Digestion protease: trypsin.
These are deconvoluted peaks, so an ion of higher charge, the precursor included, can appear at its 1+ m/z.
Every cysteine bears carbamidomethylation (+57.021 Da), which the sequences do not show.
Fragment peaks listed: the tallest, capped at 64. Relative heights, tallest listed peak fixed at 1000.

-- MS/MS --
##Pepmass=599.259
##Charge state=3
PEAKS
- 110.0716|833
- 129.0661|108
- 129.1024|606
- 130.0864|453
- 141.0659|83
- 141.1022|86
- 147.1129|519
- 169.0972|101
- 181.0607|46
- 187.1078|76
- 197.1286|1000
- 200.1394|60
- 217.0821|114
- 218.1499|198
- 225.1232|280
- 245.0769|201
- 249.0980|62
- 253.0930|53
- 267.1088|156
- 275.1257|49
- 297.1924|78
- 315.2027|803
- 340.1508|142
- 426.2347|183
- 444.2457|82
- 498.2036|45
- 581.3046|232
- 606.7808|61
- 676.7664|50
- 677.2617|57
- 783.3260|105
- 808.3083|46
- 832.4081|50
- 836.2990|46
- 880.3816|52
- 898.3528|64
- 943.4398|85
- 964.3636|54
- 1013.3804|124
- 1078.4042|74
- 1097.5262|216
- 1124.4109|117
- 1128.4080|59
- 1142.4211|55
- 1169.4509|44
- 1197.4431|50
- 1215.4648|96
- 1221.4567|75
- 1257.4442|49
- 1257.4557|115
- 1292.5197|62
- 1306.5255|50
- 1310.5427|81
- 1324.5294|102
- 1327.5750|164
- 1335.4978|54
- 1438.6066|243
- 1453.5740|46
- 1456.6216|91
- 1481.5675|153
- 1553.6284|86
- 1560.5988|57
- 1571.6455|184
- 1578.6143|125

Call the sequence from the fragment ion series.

The precursor ion at m/z 599.259 carries charge 3+, so its neutral mass is 1794.755 Da.

For the y series, read from the C-terminus and start from water plus a proton (19.018):
y1 147.1129: +128.0951 = K
y2 218.1499: +71.0370 = A
y3 315.2027: +97.0528 = P
y4 444.2457: +129.0430 = E
y5 581.3046: +137.0589 = H
y7 832.4081: +251.1035 = tentatively H + N, order unknown
y9 1097.5262: +265.1181 = tentatively H + Q, order unknown
y11 1327.5750: +230.0488 = tentatively D + D
y12 1456.6216: +129.0466 = E
y13 1571.6455: +115.0239 = D
Delta mass, final y ion to intact peptide (MH+): 224.12 = a gap that this step does not resolve

b series, N-terminal residue first, counted from a proton (1.007):
b ion 225.1232: +224.1159 = a gap that this step does not resolve
b ion 340.1508: +115.0276 = D
b ion 836.2990: +496.1482 = a gap that this step does not resolve
b ion 964.3636: +128.0646 = Q
b ion 1078.4042: +114.0406 = N
b ion 1215.4648: +137.0606 = H
b ion 1481.5675: +266.1027 = tentatively E + H, order unknown
b ion 1578.6143: +97.0468 = P
Last b ion to MH+ minus water: 199.14 = tentatively A + K, order unknown

Between the cleavages of b 836.2990 and y 1097.5262, by the precursor mass: 137.06 = H

Putting the steps together: <224.1159>DE<230.0488>HQNHHEPAK. This is not a full sequence.

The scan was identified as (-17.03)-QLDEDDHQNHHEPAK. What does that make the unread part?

224.1159 Da is (-17.03)-QL, whose residues add up to 224.116.
230.0488 Da is DD, whose residues add up to 230.054.
Peptide mass: 1794.756 Da (calculated).

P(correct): 99%
Annotation: 147.11 -> y1, 218.15 -> y2, 315.20 -> y3, 444.25 -> y4, 581.30 -> y5, 832.41 -> y7, 1097.53 -> y9, 606.78 -> y10++, 1327.58 -> y11, 1456.62 -> y12, 1571.65 -> y13, 225.12 -> b2, 340.15 -> b3, 836.30 -> b7, 964.36 -> b8, 1078.40 -> b9, 1215.46 -> b10, 676.77 -> b11++, 1481.57 -> b12, 1578.61 -> b13, 129.10 -> y1-H2O, 130.09 -> y1-NH3, 200.14 -> y2-H2O, 297.19 -> y3-H2O, 426.23 -> y4-H2O, 943.44 -> y8-NH3, 1310.54 -> y11-NH3, 1438.61 -> y12-H2O, 1553.63 -> y13-H2O, 1335.50 -> b11-NH3, 1560.60 -> b13-H2O, 197.13 -> a2, 808.31 -> a7, 1453.57 -> a12, 141.10 -> internal-PA-CO, 169.10 -> internal-PA, 217.08 -> internal-DE-CO, 245.08 -> internal-DE, 249.10 -> internal-HE-H2O, 253.09 -> internal-DH, 267.11 -> internal-HE, 275.13 -> internal-HH, 110.07 -> imm. H, 677.26 -> b11++ isotope